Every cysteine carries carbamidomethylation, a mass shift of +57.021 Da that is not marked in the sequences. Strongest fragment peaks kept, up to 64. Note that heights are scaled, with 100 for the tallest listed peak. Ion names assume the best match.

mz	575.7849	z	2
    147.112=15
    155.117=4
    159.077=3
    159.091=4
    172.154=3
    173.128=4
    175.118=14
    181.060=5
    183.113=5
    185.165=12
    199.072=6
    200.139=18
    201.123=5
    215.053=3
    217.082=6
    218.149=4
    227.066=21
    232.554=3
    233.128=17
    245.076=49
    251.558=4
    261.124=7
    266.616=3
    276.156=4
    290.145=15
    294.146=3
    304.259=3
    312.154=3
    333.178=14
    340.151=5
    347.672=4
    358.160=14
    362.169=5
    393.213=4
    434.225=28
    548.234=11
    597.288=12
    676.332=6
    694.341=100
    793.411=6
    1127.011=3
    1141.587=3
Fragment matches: y1 = 147.112, y2 = 276.156, y3 = 333.178, y4 = 434.225, y5 = 597.288, y6 = 694.341, y6^2 = 347.672, y7 = 793.411, b2 = 245.076, b3 = 358.160, y5-H2O^2 = 290.145, y6-H2O = 676.332, b2-H2O = 227.066, b3-H2O = 340.151, a2 = 217.082, internal TG = 159.077, internal PY-CO = 233.128, internal PY = 261.124, internal PYT = 362.169, internal PYTGE = 548.234
Possible identities:
1. EDLVPYTGEK	high, 99%
Modifications: none; Formula: C51H79N11O19; Theoretical neutral mass: 1149.5554 Da; Explained intensity: 75%; Source protein: Tropomodulin-1 (TMOD1, P28289); Position in protein: 82-91; Protein's organism: Homo sapiens

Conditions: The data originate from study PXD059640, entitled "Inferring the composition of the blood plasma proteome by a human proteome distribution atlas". The sample was taken from Homo sapiens. Protein cleavage by trypsin. Peptides were fragmented with HCD and the spectra were recorded on Q Exactive.